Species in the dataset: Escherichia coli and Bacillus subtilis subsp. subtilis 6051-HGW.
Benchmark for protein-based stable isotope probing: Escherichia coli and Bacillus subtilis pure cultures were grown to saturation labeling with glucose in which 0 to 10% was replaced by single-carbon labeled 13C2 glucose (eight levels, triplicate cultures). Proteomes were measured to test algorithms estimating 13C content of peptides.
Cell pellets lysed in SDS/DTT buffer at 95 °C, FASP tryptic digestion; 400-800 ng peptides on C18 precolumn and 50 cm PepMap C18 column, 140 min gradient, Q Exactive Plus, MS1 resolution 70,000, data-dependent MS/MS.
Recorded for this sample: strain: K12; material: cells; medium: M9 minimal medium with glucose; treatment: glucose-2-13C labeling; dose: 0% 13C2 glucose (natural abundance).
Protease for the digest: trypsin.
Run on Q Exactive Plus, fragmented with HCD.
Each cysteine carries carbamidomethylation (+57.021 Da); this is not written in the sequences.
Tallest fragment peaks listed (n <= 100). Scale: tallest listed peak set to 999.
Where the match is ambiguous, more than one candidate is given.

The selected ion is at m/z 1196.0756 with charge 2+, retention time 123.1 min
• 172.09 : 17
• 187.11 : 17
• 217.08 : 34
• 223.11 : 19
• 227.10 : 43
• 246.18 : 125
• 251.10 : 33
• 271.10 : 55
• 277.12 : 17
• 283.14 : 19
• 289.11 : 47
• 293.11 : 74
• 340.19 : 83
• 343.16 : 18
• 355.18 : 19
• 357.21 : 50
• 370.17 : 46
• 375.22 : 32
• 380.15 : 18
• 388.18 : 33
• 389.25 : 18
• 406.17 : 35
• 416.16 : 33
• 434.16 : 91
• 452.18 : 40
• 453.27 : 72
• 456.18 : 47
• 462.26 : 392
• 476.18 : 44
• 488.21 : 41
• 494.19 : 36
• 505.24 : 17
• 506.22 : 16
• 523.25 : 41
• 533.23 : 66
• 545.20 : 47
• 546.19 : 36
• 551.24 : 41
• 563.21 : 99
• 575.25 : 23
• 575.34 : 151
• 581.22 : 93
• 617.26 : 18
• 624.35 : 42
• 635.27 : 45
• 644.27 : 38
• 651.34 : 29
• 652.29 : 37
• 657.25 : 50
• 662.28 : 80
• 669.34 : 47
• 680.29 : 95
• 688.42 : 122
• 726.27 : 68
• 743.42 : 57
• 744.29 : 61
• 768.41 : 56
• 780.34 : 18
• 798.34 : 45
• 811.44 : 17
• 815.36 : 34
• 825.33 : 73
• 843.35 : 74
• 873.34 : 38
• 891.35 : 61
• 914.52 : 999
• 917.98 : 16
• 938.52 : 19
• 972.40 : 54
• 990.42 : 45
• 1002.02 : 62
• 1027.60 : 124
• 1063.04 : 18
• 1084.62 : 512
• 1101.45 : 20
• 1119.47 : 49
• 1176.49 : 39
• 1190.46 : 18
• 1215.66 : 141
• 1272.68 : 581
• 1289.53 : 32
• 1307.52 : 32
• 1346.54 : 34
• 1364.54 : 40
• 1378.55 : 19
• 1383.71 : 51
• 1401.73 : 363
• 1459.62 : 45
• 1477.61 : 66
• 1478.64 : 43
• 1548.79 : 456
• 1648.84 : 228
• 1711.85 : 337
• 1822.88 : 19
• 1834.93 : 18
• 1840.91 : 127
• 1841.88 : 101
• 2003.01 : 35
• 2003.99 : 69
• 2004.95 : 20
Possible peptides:
1. VSGGSYEYFEGMGLPELISEVK (confidence 99%)
Calculated mass: 2390.1352 Da | Error: +0.6 ppm | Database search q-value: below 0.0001 | Taxon: Escherichia coli | Neutral mass: 2390.137 Da | Residues whose order the peaks leave open: V1-S2, G3-S5, P15-E16, V21-K22
Fragment ions:
* 187.11 = b2
* 217.08 = int. SE
* 223.11 = int. SY-CO
* 227.10 = int. PE
* 246.18 = y2
* 251.10 = int. SY
* 277.12 = int. FE
* 283.14 = b4-H2O
* 289.11 = int. SGGS
* 293.11 = int. YE
* 340.19 = int. LPE
* 357.21 = y3-H2O
* 370.17 = b5-H2O
* 375.22 = y3
* 380.15 = int. SYE
* 388.18 = b5
* 453.27 = int. LPEL
* 456.18 = int. YEY
* 462.26 = y4
* 523.25 = a6
* 533.23 = b6-H2O
* 551.24 = b6
* 575.34 = y5
* 652.29 = a7
* 662.28 = b7-H2O
* 669.34 = int. PELISE
* 680.29 = b7
* 688.42 = y6
* 815.36 = a8
* 825.33 = b8-H2O
* 843.35 = b8
* 914.52 = y8
* 972.40 = b9-H2O
* 990.42 = b9
* 1027.60 = y9
* 1084.62 = y10
* 1101.45 = b10-H2O
* 1176.49 = b11
* 1215.66 = y11
* 1272.68 = y12
* 1307.52 = b12
* 1346.54 = b13-H2O
* 1364.54 = b13
* 1383.71 = y13-H2O
* 1401.73 = y13
* 1459.62 = b14-H2O
* 1548.79 = y14
* 1711.85 = y15
* 1822.88 = y16-H2O
* 1840.91 = y16